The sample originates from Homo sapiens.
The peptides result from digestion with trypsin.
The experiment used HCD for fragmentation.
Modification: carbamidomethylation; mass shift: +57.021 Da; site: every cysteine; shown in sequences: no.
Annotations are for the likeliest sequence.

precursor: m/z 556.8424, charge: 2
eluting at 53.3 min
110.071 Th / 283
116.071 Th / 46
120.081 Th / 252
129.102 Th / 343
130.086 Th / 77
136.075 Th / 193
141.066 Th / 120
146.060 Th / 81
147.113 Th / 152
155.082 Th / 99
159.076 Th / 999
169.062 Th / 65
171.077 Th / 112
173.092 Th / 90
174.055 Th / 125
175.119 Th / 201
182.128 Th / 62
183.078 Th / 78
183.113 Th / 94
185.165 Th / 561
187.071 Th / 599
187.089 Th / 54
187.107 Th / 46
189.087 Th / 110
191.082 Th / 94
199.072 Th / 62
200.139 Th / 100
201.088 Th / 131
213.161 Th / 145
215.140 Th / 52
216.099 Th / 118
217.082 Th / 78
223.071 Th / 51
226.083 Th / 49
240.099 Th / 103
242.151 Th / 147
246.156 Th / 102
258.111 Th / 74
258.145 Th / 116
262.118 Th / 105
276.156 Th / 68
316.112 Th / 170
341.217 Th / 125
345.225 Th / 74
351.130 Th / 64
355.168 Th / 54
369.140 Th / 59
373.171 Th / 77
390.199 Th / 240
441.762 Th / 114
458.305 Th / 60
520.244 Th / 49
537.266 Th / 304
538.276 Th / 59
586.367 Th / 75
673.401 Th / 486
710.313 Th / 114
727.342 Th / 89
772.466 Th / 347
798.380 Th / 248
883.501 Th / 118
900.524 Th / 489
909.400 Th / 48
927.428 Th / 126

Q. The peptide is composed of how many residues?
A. A total of 10 residues.

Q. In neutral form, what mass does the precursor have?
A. 1111.670 Da, where the mass equals 2 times (m/z − 1.00728).

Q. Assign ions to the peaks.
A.
175.119 y(1) +R
246.156 y(2) +A
345.225 y(3) +V
458.305 y(4) +I
586.367 y(5) +Q
673.401 y(6) +S
772.466 y(7) +V
900.524 y(8) +Q
213.161 b(2) +VI
341.217 b(3) +Q
883.501 y(8)-NH3
441.762 y(8)-H2O 2+
185.165 a(2)

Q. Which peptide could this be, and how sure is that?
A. VIQVSQIVAR
Confidence: secure